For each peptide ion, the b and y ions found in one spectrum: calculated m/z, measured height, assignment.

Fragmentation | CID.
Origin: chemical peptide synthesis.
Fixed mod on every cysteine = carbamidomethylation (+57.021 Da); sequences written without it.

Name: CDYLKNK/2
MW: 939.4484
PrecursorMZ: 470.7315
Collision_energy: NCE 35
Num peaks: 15
147.113 21 y1
261.156 36 y2
276.065 64 b2
333.203 18 y5++
340.657 11 b5++
389.251 57 y3
390.716 11 y6++
397.679 7 b6++
439.128 100 b3
502.335 36 y4
552.212 25 b4
665.398 93 y5
680.307 18 b5
780.425 7 y6
794.350 39 b6

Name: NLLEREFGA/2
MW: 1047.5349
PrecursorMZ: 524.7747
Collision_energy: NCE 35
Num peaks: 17
228.134 29 b2
294.145 7 y3
341.218 35 b3
354.669 1 y6++
411.211 10 y7++
423.187 4 y4
451.740 8 b7++
467.753 6 y8++
470.261 9 b4
480.251 21 b8++
579.289 11 y5
626.362 4 b5
708.331 57 y6
755.405 10 b6
821.415 100 y7
902.473 24 b7
959.495 2 b8

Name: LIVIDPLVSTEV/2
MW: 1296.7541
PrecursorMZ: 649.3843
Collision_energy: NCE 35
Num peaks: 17
227.175 5 b2
247.129 8 y2
326.244 12 b3
348.177 5 y3
435.209 60 y4
439.328 18 b4
534.277 25 y5
554.355 30 b5
744.414 25 y7
764.492 10 b7
859.441 50 y8
863.560 100 b8
950.592 10 b9
972.525 8 y9
1051.640 12 b10
1071.593 3 y10
1180.682 8 b11